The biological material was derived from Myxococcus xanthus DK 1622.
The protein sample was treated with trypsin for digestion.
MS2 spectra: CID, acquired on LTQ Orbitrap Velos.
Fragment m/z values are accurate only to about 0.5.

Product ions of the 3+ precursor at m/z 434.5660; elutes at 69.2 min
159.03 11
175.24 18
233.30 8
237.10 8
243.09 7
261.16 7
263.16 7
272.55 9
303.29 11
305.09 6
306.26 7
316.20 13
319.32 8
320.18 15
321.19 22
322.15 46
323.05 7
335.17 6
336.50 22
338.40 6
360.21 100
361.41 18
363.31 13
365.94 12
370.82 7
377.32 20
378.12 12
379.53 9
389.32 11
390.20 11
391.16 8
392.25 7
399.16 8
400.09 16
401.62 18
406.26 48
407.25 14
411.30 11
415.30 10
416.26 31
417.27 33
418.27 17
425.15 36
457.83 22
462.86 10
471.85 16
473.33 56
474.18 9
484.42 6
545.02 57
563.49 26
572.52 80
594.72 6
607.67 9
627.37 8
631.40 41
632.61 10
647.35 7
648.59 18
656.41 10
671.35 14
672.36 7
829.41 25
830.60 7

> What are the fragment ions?
159.03 b2, 237.10 y5++, 272.55 y6++, 303.29 y3, 316.20 y7++, 336.50 b6++, 360.21 y4, 361.41 y4 isotope, 370.82 b7-H2O++, 411.30 b4, 415.30 b8++, 462.86 b9-H2O++, 471.85 b9++, 473.33 y5, 474.18 y5 isotope, 572.52 y11++, 631.40 y7, 671.35 b6, 672.36 b6 isotope, 829.41 b8, 830.60 b8 isotope

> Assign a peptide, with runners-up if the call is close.
SADHLFSALGGVK (confidence 99%)

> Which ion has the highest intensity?
m/z 360.21 corresponds to y4, i.e. the last 4 residues (GGVK), charge 1+.

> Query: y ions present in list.
y3, y4, y5, y6, y7 and y11.